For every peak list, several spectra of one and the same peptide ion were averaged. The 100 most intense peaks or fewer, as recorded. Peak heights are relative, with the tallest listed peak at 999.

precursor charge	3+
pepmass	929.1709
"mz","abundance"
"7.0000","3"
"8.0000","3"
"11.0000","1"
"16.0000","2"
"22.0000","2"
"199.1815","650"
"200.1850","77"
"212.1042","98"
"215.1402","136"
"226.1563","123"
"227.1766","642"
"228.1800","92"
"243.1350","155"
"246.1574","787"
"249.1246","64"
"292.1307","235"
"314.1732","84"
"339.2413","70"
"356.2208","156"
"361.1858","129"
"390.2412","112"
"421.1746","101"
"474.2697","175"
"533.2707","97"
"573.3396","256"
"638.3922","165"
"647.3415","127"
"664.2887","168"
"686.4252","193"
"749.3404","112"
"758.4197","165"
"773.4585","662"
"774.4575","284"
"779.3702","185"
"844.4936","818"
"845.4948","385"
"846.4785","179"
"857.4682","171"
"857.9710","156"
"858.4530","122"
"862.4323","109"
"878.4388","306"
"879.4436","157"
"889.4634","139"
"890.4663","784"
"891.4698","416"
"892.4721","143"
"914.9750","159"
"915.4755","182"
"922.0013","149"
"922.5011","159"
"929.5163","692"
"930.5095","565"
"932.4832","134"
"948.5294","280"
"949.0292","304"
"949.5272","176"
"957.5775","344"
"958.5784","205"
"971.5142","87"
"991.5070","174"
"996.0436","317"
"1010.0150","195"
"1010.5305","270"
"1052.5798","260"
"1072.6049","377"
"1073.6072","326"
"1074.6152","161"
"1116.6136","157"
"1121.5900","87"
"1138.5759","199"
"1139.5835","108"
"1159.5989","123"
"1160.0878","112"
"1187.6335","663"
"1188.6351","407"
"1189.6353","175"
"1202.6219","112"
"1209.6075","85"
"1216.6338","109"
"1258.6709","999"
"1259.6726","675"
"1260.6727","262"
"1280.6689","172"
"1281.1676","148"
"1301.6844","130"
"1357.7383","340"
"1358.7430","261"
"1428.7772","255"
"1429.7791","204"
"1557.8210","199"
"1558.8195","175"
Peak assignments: y2 at 246.1574 | y3 at 361.1858 | y4 at 474.2697 | y5 at 573.3396 | y6 at 686.4252 | y7 at 773.4585 | y8 at 844.4936 | y9 at 957.5775 | y10 at 1072.6049 | y11 at 1187.6335 | y12 at 1258.6709 | y15 at 1557.8210 | y18²⁺ at 948.5294 | y24³⁺ at 891.4698 | b2 at 227.1766 | b3 at 390.2412 | b5 at 647.3415 | b7 at 890.4663 | b11 at 1357.7383 | b12 at 1428.7772 | b15²⁺ at 857.4682 | b16²⁺ at 914.9750 | b17²⁺ at 971.5142 | b6-NH3 at 758.4197 | a2 at 199.1815 | internal-IE-CO at 215.1402 | internal-PK at 226.1563 | internal-IE at 243.1350 | internal-YQ at 292.1307 | internal-IEA at 314.1732 | internal-PKI at 339.2413 | internal-YQE at 421.1746 | internal-PKIEAV at 638.3922 | a2 M+1 at 200.1850 | b2 M+1 at 228.1800 | y7 M+1 at 774.4575 | y8 M+1 at 845.4948 | b15²⁺ M+1 at 857.9710 | b16²⁺ M+1 at 915.4755 | y18²⁺ M+1 at 949.0292 | y18²⁺ M+2 at 949.5272 | y9 M+1 at 958.5784 | y10 M+1 at 1073.6072 | y10 M+2 at 1074.6152 | y11 M+1 at 1188.6351 | y11 M+2 at 1189.6353 | y12 M+1 at 1259.6726 | y12 M+2 at 1260.6727 | b11 M+1 at 1358.7430 | b12 M+1 at 1429.7791 | y15 M+1 at 1558.8195
Call: ILYQEKDPKIEAVADDLASLVLDAR
Confidence: high, 99%
Modified residues: none
Formula: C124H205N31O41
Monoisotopic mass: 2784.4909 Da
Share of listed intensity explained: 70%
Cleavages seen: 19 of 24
Protein: Protein FdhE (fdhE, P13024)
Protein positions: 264-288
Order taken from the database: Q4-E5, K6-D7, P8-I10, A24-R25

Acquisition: Sample organism: Escherichia coli. Peptide fragmentation: HCD.